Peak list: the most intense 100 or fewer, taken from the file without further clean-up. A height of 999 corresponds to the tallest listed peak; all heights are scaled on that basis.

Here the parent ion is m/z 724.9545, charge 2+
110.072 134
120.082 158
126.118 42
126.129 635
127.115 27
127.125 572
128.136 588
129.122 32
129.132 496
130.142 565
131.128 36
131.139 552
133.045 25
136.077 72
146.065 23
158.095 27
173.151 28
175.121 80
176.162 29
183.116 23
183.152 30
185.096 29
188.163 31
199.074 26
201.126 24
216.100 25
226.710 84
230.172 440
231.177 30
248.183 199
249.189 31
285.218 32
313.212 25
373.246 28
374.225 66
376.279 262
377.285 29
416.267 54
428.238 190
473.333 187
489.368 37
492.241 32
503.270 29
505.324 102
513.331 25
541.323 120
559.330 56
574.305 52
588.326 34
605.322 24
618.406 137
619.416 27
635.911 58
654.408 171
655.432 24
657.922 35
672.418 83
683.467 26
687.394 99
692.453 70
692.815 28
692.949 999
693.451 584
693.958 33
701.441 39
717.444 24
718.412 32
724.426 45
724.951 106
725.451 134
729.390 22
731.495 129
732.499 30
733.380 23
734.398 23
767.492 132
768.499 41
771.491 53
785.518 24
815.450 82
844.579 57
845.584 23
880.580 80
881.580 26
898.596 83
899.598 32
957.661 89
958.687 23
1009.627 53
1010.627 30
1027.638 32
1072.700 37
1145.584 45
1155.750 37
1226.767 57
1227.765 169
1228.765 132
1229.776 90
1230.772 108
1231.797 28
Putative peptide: (+229.16)-M(+15.99)DLLLLEK(+229.16), 90%
Theoretical neutral mass: 1447.8726 Da; Precursor error: +15.1 ppm; Share of listed intensity explained: 69%; Backbone bonds with an ion: 7 of 7; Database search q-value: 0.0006; Measured neutral mass: 1447.894 Da
Peaks accounted for:
* 376.279 = y1
* 505.324 = y2
* 618.406 = y3
* 731.495 = y4
* 844.579 = y5
* 957.661 = y6
* 1072.700 = y7
* 492.241 = b2
* 605.322 = b3
* 718.412 = b4
* 428.238 = b2-CH4SO
* 541.323 = b3-CH4SO
* 654.408 = b4-CH4SO
* 767.492 = b5-CH4SO
* 880.580 = b6-CH4SO
* 1009.627 = b7-CH4SO
* 692.949 = precursor-CH4SO++
* 724.951 = precursor++
* 230.172 = intact tag
* 126.118 = reporter ion
* 126.129 = reporter ion
* 127.125 = reporter ion
* 128.136 = reporter ion
* 129.132 = reporter ion
* 130.142 = reporter ion
* 131.139 = reporter ion
* 231.177 = intact tag 13C
* 377.285 = y1 13C
* 619.416 = y3 13C
* 693.451 = precursor-CH4SO++ 13C
* 693.958 = precursor-CH4SO++ 13C2
* 725.451 = precursor++ 13C
* 732.499 = y4 13C
* 768.499 = b5-CH4SO 13C
* 845.584 = y5 13C
* 881.580 = b6-CH4SO 13C
* 1010.627 = b7-CH4SO 13C
Probable co-eluting peptide: (+229.16)-EVTIVNTGTVLQVGDGIAR (3+, m/z 724.43): y1 175.121, y4 416.267, b3 559.330, b4 672.418, y7 687.394, b5 771.491, y8 815.450

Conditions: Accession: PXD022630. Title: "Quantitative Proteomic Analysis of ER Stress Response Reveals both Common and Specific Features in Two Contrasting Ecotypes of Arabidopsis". Sampled organism(s): Arabidopsis thaliana. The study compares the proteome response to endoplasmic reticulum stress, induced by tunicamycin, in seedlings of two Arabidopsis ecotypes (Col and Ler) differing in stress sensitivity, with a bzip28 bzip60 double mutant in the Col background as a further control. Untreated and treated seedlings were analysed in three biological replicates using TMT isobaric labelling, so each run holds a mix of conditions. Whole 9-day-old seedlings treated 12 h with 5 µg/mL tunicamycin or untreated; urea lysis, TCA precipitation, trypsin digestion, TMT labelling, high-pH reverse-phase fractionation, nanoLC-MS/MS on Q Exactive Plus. Sample details: material: whole seedlings. The proteins had been digested by trypsin. Fragmented using HCD.